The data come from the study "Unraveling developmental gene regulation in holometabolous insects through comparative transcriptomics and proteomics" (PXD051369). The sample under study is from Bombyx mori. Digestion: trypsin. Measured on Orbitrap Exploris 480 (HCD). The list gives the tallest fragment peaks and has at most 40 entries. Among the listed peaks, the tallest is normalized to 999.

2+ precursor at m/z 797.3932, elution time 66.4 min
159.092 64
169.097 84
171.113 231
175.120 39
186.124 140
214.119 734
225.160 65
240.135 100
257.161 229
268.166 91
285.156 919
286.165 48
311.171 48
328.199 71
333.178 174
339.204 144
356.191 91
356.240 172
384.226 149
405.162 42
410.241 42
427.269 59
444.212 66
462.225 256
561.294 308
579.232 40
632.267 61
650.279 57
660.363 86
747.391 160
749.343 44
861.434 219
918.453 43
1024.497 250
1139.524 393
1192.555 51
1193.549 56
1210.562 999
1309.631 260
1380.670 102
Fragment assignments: internal-VA 171.11, a3 186.12, b3 214.12, a4 257.16, b4 285.16, y3 333.18, b5 384.23, y4-H2O 444.21, y4 462.23, y5 561.29, y6 660.36, y7 747.39, y8 861.43, y9 1024.50, y10 1139.52, y11-H2O 1192.56, y11-H2O M+1 1193.55, y11 1210.56, y12 1309.63, y13 1380.67
Best match: GGVAVADYNSVVEGEK
Match confidence: 99%
Mods: none | Elemental formula: C68H108N18O26 | Calculated monoisotopic mass: 1592.7682 Da | Intensity explained: 80% | Bond coverage: 11 of 15 | Source protein: Peroxisomal multifunctional enzyme type 2 (101745499, A0A8R2AN00) | Residues: 64-79 | Taxon: Bombyx mori | Neutral mass: 1592.772 Da | Order taken from the database: G1-V3, G14-K16